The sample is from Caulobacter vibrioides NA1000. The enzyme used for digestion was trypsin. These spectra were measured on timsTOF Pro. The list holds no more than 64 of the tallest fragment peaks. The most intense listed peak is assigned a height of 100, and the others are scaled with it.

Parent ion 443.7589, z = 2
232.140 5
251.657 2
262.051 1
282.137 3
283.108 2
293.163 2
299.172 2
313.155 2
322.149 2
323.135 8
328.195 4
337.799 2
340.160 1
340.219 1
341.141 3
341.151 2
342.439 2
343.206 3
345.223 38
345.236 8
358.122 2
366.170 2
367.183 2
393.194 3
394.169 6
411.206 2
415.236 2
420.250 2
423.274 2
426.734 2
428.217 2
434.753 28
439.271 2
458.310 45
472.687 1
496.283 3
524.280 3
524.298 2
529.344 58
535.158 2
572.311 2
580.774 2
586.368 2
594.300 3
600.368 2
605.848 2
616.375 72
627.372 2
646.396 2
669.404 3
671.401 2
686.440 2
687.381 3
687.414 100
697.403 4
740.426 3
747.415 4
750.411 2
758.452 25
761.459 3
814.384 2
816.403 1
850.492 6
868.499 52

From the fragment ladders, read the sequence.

The precursor ion at m/z 443.7589 carries charge 2+, so its neutral mass is 885.503 Da.

y ladder as read from the C-terminus, with water plus a proton (19.018) as the base:
y2 232.140: +213.122 = a mass that would fit G + R, or N + V
y3 345.223: +113.083 = L/I
y4 458.310: +113.087 = L/I
y5 529.344: +71.034 = A
y6 616.375: +87.031 = S
y7 687.414: +71.039 = A
y8 758.452: +71.038 = A
Remaining mass between the last y ion and MH+: 128.06 = Q

Sequence with mass gaps: QAASALL[213.122]. I and L are not distinguished.

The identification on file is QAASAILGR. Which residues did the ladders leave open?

The gap of 213.122 is GR, calculated 213.123.
Its calculated mass is 885.503 Da, and the precursor gives 885.503.

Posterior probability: 99%
Annotated peaks: 232.140 y2; 328.195 y3-NH3; 340.160 b4-H2O; 341.141 b4-NH3; 345.223 y3; 434.753 prec-H2O^2; 458.310 y4; 524.280 b6-H2O; 529.344 y5; 616.375 y6; 669.404 y7-H2O; 687.414 y7; 758.452 y8